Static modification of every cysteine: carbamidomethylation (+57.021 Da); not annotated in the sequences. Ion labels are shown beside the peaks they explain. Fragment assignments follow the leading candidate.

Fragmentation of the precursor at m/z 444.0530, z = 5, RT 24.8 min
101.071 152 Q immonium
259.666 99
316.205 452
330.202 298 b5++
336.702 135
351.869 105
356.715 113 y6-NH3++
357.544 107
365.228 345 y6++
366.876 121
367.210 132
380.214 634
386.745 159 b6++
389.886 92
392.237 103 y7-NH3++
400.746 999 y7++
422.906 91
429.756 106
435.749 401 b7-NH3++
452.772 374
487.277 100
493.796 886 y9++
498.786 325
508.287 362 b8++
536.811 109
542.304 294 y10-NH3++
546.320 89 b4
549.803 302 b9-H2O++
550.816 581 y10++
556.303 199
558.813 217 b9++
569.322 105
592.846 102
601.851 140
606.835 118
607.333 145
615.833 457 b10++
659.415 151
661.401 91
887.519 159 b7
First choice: KRNFILDQTNVSAAAQRRK
Certainty: 99%
PTMs: none | Theoretical neutral mass: 2215.2298 Da | Matched intensity: 59% | From protein: Heterogeneous nuclear ribonucleoprotein U (HNRNPU, Q00839) | Taxon: Homo sapiens

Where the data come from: Species sampled: Homo sapiens. Digested with trypsin. How were the ions fragmented? By HCD.